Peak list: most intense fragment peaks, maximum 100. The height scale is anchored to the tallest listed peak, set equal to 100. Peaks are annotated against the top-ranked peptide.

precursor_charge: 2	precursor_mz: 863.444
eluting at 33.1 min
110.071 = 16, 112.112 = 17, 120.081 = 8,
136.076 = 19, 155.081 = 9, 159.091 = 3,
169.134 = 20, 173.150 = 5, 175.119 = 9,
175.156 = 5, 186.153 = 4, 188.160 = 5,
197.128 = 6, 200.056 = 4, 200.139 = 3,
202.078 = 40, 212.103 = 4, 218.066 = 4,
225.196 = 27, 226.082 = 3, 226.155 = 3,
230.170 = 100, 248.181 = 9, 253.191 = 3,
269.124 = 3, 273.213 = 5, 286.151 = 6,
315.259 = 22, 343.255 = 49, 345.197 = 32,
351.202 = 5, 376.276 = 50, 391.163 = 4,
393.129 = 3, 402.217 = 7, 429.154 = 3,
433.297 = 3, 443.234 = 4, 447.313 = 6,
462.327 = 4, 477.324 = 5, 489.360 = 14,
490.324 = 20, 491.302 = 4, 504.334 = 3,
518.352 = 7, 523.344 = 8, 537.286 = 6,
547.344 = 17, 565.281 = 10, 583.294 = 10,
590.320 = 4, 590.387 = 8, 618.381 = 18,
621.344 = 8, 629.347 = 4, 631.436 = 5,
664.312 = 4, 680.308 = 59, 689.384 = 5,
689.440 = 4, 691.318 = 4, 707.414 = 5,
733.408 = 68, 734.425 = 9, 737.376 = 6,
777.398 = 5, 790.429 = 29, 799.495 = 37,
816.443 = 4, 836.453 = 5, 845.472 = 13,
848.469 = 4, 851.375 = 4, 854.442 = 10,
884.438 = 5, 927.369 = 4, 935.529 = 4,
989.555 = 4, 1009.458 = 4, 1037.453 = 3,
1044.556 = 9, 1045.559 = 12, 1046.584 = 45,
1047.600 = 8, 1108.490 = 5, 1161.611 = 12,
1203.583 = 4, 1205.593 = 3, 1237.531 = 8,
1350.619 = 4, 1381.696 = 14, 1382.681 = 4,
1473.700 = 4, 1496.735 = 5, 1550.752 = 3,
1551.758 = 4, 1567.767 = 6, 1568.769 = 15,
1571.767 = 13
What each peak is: 230.170 tag ion, 680.308 b4, 376.276 y1, 1046.584 y8, 345.197 b1, 136.076 Y immonium, 489.360 y2, 1381.696 y11, 1161.611 y9, 565.281 b3, 854.442 precursor-H2O^2, 1237.531 b10, 402.217 b2, 537.286 a3, 1108.490 b9, 689.440 y4, 1350.619 b11, 851.375 b7, 1009.458 a8, 989.555 y7, 1037.453 b8, 159.091 W immonium
Possible peptides:
  [TMT6plex]-DGYN[Deamidated]GGGWAELK[TMT6plex], probability 0.99
Mods: a TMT 6/10/11-plex tag on the N-terminus, deamidation on N4 and a TMT 6/10/11-plex tag on K12
Chemical formula: C72[13C]8H118N16[15N]2O24
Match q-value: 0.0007

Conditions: The origin of the sample is Chryseobacterium sp. P567. Sample conditions: strain: WX1; material: cells; time: 24 h; medium: doxycycline degradation medium. Proteins were subjected to digestion with trypsin. Instrument: Orbitrap Exploris 480; fragmentation: HCD.